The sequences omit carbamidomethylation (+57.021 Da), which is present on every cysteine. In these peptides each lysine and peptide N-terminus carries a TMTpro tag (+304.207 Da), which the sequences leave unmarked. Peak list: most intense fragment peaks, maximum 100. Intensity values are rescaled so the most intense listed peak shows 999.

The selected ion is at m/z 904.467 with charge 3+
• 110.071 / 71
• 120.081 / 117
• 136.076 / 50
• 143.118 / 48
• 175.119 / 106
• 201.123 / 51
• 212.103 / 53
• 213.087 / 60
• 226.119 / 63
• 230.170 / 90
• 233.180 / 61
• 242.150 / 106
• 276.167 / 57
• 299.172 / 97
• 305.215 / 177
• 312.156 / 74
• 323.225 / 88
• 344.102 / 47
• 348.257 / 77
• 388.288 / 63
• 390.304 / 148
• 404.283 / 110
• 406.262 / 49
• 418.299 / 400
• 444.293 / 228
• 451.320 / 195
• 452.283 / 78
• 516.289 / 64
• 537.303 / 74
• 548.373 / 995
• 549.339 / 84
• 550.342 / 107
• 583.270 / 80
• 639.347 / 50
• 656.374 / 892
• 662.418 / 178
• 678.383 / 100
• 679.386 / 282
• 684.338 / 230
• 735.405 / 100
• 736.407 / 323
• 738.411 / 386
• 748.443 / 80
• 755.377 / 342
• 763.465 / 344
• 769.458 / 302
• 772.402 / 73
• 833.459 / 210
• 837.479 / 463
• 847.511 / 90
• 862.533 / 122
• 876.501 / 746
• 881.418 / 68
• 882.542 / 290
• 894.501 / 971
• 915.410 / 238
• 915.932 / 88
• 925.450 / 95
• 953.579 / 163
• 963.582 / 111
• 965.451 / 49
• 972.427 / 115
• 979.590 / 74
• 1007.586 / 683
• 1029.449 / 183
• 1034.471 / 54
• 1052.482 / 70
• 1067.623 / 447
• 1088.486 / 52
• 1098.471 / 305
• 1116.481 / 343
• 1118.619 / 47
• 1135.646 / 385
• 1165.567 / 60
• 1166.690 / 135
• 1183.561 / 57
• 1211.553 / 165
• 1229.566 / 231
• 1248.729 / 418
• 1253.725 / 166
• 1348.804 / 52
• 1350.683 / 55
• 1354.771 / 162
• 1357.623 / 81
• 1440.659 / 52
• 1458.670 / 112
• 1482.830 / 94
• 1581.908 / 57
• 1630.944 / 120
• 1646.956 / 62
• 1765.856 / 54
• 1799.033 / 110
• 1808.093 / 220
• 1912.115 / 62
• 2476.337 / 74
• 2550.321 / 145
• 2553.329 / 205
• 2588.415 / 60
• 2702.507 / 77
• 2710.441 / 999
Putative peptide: TMM[Oxidation]ACGGSIQTSVNALIPDVLGR, 95%
Mods: oxidation on M3
Chemical formula: C107[13C]7H196N30[15N]2O37S3
Monoisotopic mass: 2710.3777 Da
Share of listed intensity explained: 35%
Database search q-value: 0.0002
Organism: Rattus norvegicus
Measured neutral mass: 2710.379 Da
Stretches of unproven order: P18-D19, V20-G22
Marked peaks: y1+ (175.119) | y4+ (444.293) | y6+ (656.374) | y7+ (769.458) | y8+ (882.542) | y9+ (953.579) | y10+ (1067.623) | y11+ (1166.690) | y12+ (1253.725) | y13+ (1354.771) | y14+ (1482.830) | b1+ (406.262) | b2+ (537.303) | b3+ (684.338) | b4+ (755.377) | b5+ (915.410) | b6+ (972.427) | b7+ (1029.449) | b8+ (1116.481) | b9+ (1229.566) | b10+ (1357.623) | b11+ (1458.670) | y6-NH3+ (639.347) | y16-NH3++ (833.459) | b7-CH4SO+ (965.451) | b8-CH4SO+ (1052.482) | b8-H2O+ (1098.471) | b9-CH4SO+ (1165.567) | b9-H2O+ (1211.553) | b11-H2O+ (1440.659) | b15-CH4SO+ (1765.856) | a8+ (1088.486) | internal NAL (299.172) | internal PDV (312.156) | intact tag (305.215)
Probably mixed in: FTANVGIQIVGDDLTVTNPK (3+), giving y1+ (451.320) | y2+ (548.373) | y3+ (662.418) | b4+ (738.411) | y4+ (763.465) | b5+ (837.479) | y5+ (862.533) | b6+ (894.501) | y6+ (963.582) | b7+ (1007.586) | b8+ (1135.646) | b9+ (1248.729)

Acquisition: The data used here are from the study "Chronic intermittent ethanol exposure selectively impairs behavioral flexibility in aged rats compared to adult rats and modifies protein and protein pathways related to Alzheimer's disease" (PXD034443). The sample was obtained from Rattus norvegicus. Conditions of this sample: material: hippocampus; time: aged (70 weeks old at start); tmt mix: ethanol gavage and water gavage rats; fraction: 9. Digestion: trypsin. Instrument of acquisition: Q Exactive HF.